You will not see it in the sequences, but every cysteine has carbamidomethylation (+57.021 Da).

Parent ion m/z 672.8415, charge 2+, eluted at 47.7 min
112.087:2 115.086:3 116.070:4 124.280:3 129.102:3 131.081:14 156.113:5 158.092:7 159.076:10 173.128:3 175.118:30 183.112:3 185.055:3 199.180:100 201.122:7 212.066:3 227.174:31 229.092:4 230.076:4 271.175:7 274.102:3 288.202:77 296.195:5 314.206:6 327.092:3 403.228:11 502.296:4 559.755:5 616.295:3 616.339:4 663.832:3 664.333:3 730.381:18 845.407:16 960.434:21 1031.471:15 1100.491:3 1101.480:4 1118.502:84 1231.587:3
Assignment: IISADDNNVDLR - near certain
Formula: C55H93N17O22; Monoisotopic mass: 1343.6681 Da; Explained intensity: 95%; Backbone bonds with an ion: 11 of 11; Species: Brugia malayi
What each peak is:
112.087 2 immonium R-NH3
115.086 3 ?
116.070 4 ?
124.280 3 ?
129.102 3 ?
131.081 14 internal SA-CO
156.113 5 ?
158.092 7 y1-NH3
159.076 10 internal SA
173.128 3 internal IS-CO
175.118 30 y1
183.112 3 internal IS-H2O
185.055 3 ?
199.180 100 a2
201.122 7 internal IS
212.066 3 ?
227.174 31 b2
229.092 4 internal NN
230.076 4 internal DN
271.175 7 y2-NH3
274.102 3 internal SAD
288.202 77 y2
296.195 5 b3-H2O
314.206 6 b3
327.092 3 ?
403.228 11 y3
502.296 4 y4
559.755 5 y10²⁺
616.295 3 y11²⁺
616.339 4 y5
663.832 3 precursor-H2O²⁺
664.333 3 precursor-H2O²⁺ iso1
730.381 18 y6
845.407 16 y7
960.434 21 y8
1031.471 15 y9
1100.491 3 y10-H2O
1101.480 4 y10-NH3
1118.502 84 y10
1231.587 3 y11

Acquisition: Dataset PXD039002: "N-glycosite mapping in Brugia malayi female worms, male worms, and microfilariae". The sample was obtained from Brugia malayi. Experimental condition: material: microfilariae; time: microfilariae; treatment: PNGase F deglycosylation in 18O water; extract: total tryptic peptides (no enrichment). The protease used was trypsin. How were the spectra acquired? On Q Exactive, using HCD.